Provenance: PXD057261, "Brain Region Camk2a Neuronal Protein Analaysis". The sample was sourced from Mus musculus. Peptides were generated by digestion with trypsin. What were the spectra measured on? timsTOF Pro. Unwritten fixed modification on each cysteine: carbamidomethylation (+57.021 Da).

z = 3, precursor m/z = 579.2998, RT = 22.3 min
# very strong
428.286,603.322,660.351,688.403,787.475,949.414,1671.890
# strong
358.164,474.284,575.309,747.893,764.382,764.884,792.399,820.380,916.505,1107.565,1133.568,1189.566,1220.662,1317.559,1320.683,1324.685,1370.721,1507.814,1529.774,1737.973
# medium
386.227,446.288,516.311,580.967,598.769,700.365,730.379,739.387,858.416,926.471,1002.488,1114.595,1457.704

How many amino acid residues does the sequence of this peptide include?
Residue count: 15.

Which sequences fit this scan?
RFGLEGCEVM(+15.99)IPALK
Assignment confidence: confident
Other possibilities: none

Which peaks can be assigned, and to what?
428.286,y4
688.403,y6
787.475,y7
916.505,y8
1133.568,y10
474.284,b4
603.322,b5
660.351,b6
820.380,b7
949.414,b8
446.288,a4

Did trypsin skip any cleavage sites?
1 in total, after R1.